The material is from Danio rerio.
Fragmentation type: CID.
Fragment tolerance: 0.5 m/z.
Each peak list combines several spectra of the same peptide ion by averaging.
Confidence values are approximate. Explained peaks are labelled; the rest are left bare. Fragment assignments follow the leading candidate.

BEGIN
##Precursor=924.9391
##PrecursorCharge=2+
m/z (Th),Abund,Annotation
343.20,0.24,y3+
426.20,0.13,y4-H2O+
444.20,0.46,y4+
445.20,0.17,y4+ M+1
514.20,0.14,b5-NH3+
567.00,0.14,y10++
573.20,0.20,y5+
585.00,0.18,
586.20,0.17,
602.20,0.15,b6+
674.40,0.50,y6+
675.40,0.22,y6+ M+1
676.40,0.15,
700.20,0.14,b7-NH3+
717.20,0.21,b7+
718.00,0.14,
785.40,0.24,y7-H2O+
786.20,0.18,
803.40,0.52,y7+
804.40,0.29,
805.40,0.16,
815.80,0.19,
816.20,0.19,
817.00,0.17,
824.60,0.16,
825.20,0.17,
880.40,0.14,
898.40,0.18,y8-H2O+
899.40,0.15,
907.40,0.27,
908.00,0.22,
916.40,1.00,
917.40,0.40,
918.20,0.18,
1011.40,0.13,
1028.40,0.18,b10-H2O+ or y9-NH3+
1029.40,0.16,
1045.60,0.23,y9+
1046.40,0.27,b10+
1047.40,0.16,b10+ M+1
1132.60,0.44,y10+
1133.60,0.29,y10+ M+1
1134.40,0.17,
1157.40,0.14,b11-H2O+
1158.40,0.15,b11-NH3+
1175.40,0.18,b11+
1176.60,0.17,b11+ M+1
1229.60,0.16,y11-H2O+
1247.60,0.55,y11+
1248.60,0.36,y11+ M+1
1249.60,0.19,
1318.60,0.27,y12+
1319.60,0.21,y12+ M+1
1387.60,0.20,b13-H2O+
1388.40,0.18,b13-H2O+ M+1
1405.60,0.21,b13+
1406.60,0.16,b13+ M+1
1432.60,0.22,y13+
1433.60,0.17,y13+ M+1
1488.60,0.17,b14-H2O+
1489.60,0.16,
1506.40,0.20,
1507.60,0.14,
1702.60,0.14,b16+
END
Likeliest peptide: LSSENADSEIETETPVK
Reliability: secure
Modifications: none
Chemical formula: C76H125N19O34